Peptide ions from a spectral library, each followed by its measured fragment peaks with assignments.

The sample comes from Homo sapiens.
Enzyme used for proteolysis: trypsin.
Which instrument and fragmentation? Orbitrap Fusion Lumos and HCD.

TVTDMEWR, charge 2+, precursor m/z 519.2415
101.071 (rel. int. 4) 104.053 (rel. int. 1)[immonium M] 128.108 (rel. int. 4) 129.103 (rel. int. 3) 136.076 (rel. int. 1) 155.119 (rel. int. 1)
158.093 (rel. int. 2)[y1-NH3+] 159.093 (rel. int. 2)[immonium W] 171.077 (rel. int. 2) 173.129 (rel. int. 100)[a2+] 175.120 (rel. int. 7)[y1+] 189.088 (rel. int. 1)[internal TD-CO]
201.124 (rel. int. 18)[b2+] 217.083 (rel. int. 3)[internal TD] 261.092 (rel. int. 1)[internal ME] 302.173 (rel. int. 1)[b3+] 327.147 (rel. int. 1) 344.174 (rel. int. 5)[y2-NH3+]
348.125 (rel. int. 1)[internal TDM] 361.201 (rel. int. 17)[y2+] 459.713 (rel. int. 1)[y7-H2O++] 477.168 (rel. int. 2)[internal TDME] 479.713 (rel. int. 1) 490.244 (rel. int. 5)[y3+]
510.238 (rel. int. 2)[precursor-H2O++] 621.285 (rel. int. 27)[y4+] 736.312 (rel. int. 15)[y5+] 753.357 (rel. int. 1) 793.334 (rel. int. 4) 819.349 (rel. int. 2)[y6-H2O+]
820.340 (rel. int. 2)[y6-NH3+] 837.360 (rel. int. 82)[y6+] 847.343 (rel. int. 3) 936.428 (rel. int. 2)[y7+]
Confidence in the match: near certain, 99%

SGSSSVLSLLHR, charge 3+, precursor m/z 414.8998
117.066 (rel. int. 21)[a2+] 120.081 (rel. int. 5) 129.066 (rel. int. 6) 133.086 (rel. int. 61) 141.103 (rel. int. 4) 145.061 (rel. int. 26)[b2+]
147.077 (rel. int. 8)[internal SS-CO] 157.061 (rel. int. 7)[internal SS-H2O] 159.114 (rel. int. 17)[internal SV-CO] 171.077 (rel. int. 7) 173.129 (rel. int. 9)[internal LS-CO] 175.072 (rel. int. 7)[internal SS]
175.120 (rel. int. 35)[y1+] 177.113 (rel. int. 13) 183.114 (rel. int. 5)[internal LS-H2O] 185.166 (rel. int. 5) 186.088 (rel. int. 4) 187.109 (rel. int. 7)[internal SV]
188.104 (rel. int. 3) 199.181 (rel. int. 7)[internal LL-CO] 201.124 (rel. int. 40)[internal LS] 213.135 (rel. int. 3)[y3++] 214.083 (rel. int. 9)[b3-H2O+] 215.140 (rel. int. 5)
226.083 (rel. int. 8) 227.176 (rel. int. 5)[internal LL] 229.120 (rel. int. 4) 232.094 (rel. int. 6)[b3+] 244.094 (rel. int. 15) 244.167 (rel. int. 6)
251.152 (rel. int. 4)[internal LH] 252.147 (rel. int. 6) 256.131 (rel. int. 12) 269.678 (rel. int. 3)[y4++] 283.105 (rel. int. 8) 295.152 (rel. int. 12)[y2-NH3+]
301.116 (rel. int. 8)[b4-H2O+] 312.180 (rel. int. 27)[y2+] 313.191 (rel. int. 7)[y5++] 335.101 (rel. int. 3) 343.163 (rel. int. 6) 352.127 (rel. int. 4)
369.737 (rel. int. 6)[y6++] 370.138 (rel. int. 6) 371.239 (rel. int. 4) 382.174 (rel. int. 4) 385.221 (rel. int. 4) 388.149 (rel. int. 5)[b5-H2O+]
400.184 (rel. int. 3) 408.237 (rel. int. 6)[y3-NH3+] 425.264 (rel. int. 40)[y3+] 469.206 (rel. int. 6) 484.327 (rel. int. 15) 487.216 (rel. int. 5)[b6-H2O+]
538.349 (rel. int. 26)[y4+] 599.354 (rel. int. 20) 607.369 (rel. int. 4)[y5-H2O+] 608.357 (rel. int. 7)[y5-NH3+] 625.381 (rel. int. 100)[y5+] 720.454 (rel. int. 5)[y6-H2O+]
721.444 (rel. int. 6)[y6-NH3+] 738.465 (rel. int. 73)[y6+] 837.532 (rel. int. 13)[y7+] 924.564 (rel. int. 11)[y8+]
Confidence in the match: near certain, 99%

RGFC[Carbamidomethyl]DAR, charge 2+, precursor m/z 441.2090
110.072 (rel. int. 9) 112.087 (rel. int. 10)[immonium R-NH3] 115.087 (rel. int. 15) 116.071 (rel. int. 9) 120.081 (rel. int. 5)[immonium F] 127.087 (rel. int. 11)
129.103 (rel. int. 7) 133.044 (rel. int. 5)[immonium C(cam)] 136.076 (rel. int. 7) 141.103 (rel. int. 6) 143.082 (rel. int. 25) 143.118 (rel. int. 7)
155.082 (rel. int. 15) 157.109 (rel. int. 8)[y1-H2O+] 158.093 (rel. int. 22)[y1-NH3+] 169.098 (rel. int. 8) 171.077 (rel. int. 38) 175.120 (rel. int. 45)[y1+]
197.104 (rel. int. 8)[b2-NH3+] 199.109 (rel. int. 7) 224.104 (rel. int. 11) 226.120 (rel. int. 17) 229.131 (rel. int. 11)[y2-NH3+] 232.142 (rel. int. 6)
242.115 (rel. int. 8) 243.147 (rel. int. 6) 246.157 (rel. int. 100)[y2+] 268.131 (rel. int. 6) 271.142 (rel. int. 13) 281.126 (rel. int. 5)
284.164 (rel. int. 5) 285.157 (rel. int. 5) 286.105 (rel. int. 5) 295.142 (rel. int. 15) 297.157 (rel. int. 5) 307.145 (rel. int. 5)
312.178 (rel. int. 5) 328.163 (rel. int. 7) 345.190 (rel. int. 13) 352.164 (rel. int. 26) 361.198 (rel. int. 7)[b3+] 370.174 (rel. int. 6)
395.206 (rel. int. 5) 396.190 (rel. int. 6) 423.201 (rel. int. 15) 424.223 (rel. int. 8) 432.695 (rel. int. 8)[precursor-NH3++] 476.210 (rel. int. 6)
493.238 (rel. int. 5)[a4+] 499.265 (rel. int. 24) 504.205 (rel. int. 5)[b4-NH3+] 521.228 (rel. int. 10)[b4+] 547.248 (rel. int. 15) 564.274 (rel. int. 27)
596.281 (rel. int. 7) 619.233 (rel. int. 22)[b5-NH3+] 636.259 (rel. int. 56)[b5+] 641.340 (rel. int. 6) 710.326 (rel. int. 5) 711.313 (rel. int. 7)
725.308 (rel. int. 17)[y6+] 750.321 (rel. int. 6) 767.347 (rel. int. 12) 768.334 (rel. int. 22)
Confidence in the match: near certain, 99%